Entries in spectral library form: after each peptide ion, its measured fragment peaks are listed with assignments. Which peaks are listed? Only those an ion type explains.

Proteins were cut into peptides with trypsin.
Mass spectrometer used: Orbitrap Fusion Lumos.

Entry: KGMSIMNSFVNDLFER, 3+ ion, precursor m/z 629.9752
173.128/8 "SI-CO internal" | 175.119/32 "y1" | 201.124/15 "SI internal" |
226.119/6 "y3^2" | 229.118/8 "DL internal" | 416.198/7 "b8-H2O^2" |
434.205/8 "y3-NH3" | 451.231/21 "y3" | 517.282/11 "b5" |
564.315/37 "y4" | 648.323/15 "b6" | 679.342/25 "y5" |
762.367/7 "b7" | 776.361/15 "y6-NH3" | 793.386/100 "y6" |
831.379/8 "b8-H2O" | 832.376/20 "b8-NH3" | 849.391/14 "b8" |
875.435/11 "y7-NH3" | 892.453/46 "y7" | 979.445/6 "b9-NH3"
Estimated confidence: confident

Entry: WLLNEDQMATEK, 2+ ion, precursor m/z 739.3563
129.103/15 "y1-H2O" | 147.113/11 "y1" | 159.092/40 "immonium W" |
244.093/9 "NE internal" | 258.146/7 "y2-H2O" | 272.177/100 "a2" |
300.172/39 "b2" | 377.205/15 "y3" | 448.242/17 "y4" |
579.283/14 "y5" | 690.319/7 "y6-NH3" | 707.342/12 "y6" |
822.377/52 "y7" | 951.410/17 "y8" | 1065.454/43 "y9" |
1178.538/60 "y10" | 1291.619/15 "y11"
Estimated confidence: confident